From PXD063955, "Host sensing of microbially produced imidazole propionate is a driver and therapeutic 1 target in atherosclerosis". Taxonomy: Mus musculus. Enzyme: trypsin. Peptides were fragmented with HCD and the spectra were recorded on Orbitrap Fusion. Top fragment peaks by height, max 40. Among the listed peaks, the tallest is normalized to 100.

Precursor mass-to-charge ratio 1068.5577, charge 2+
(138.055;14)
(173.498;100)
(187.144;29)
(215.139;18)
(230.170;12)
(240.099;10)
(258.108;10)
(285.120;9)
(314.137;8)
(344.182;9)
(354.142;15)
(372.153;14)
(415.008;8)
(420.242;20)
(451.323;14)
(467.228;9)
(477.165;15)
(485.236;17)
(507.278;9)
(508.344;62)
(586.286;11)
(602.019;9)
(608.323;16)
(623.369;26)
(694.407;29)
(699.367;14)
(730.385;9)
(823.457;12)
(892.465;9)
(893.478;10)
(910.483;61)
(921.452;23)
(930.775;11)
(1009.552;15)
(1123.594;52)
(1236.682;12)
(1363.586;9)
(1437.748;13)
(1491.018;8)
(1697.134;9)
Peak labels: y2 (508.344), y6 (910.483), y8 (1123.594), y4 (694.407), a2 (187.144), y3 (623.369), b2 (215.139), internal-IEQN (485.236), internal-EQN-H2O (354.142), y7 (1009.552), internal-EQN (372.153), y1 (451.323), b6 (699.367), y11 (1437.748), y5 (823.457), y9 (1236.682), b5 (586.286), internal-EQ-H2O (240.099), internal-EQ (258.108), b3 (344.182), y6-H2O (892.465)
Top hit: TIEQNLSNINVSEADGK[TMTpro] 0.99
Mods: a TMTpro tag on K17; Molecular formula: C83[13C]7H151N23[15N]2O34; Monoisotopic mass: 2135.1031 Da; Precursor error: -1.0 ppm; Share of listed intensity explained: 59%; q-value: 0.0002; Source protein: Condensin complex subunit 2 (Ncaph, Q8C156); Organism: Mus musculus; Observed mass: 2135.101 Da